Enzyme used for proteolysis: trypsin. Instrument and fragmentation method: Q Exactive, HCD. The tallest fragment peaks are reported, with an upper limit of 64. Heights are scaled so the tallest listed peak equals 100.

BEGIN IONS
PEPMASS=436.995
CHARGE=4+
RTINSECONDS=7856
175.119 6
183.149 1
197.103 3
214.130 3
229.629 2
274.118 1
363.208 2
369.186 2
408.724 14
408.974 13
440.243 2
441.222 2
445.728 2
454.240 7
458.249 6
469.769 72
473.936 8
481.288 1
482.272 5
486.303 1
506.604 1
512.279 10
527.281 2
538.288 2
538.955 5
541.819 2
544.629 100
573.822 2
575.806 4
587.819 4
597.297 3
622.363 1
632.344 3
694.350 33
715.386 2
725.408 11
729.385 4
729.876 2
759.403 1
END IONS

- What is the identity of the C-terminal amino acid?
  R = arginine.

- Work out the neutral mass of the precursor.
  M = (m/z − 1.00728) × 4 = 1743.951 Da.

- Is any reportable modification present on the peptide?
  Nope.

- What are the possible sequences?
  IPDRLPDGRPAVPWR, 99%

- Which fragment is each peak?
  175.119 [y1] | 183.149 [a2] | 214.130 [int(GR)] | 229.629 [y3²⁺] | 363.208 [y6²⁺] | 369.186 [int(PDR)] | 408.724 [y14⁴⁺] | 408.974 [y14⁴⁺ iso1] | 440.243 [y3-H2O] | 441.222 [y3-NH3] | 458.249 [y3] | 469.769 [y8²⁺] | 473.936 [y12³⁺] | 482.272 [b4] | 512.279 [y13³⁺] | 527.281 [y9²⁺] | 544.629 [y14³⁺] | 575.806 [y10²⁺] | 632.344 [y11²⁺] | 694.350 [int(PDRLPD)] | 725.408 [y6] | 759.403 [y13-NH3²⁺]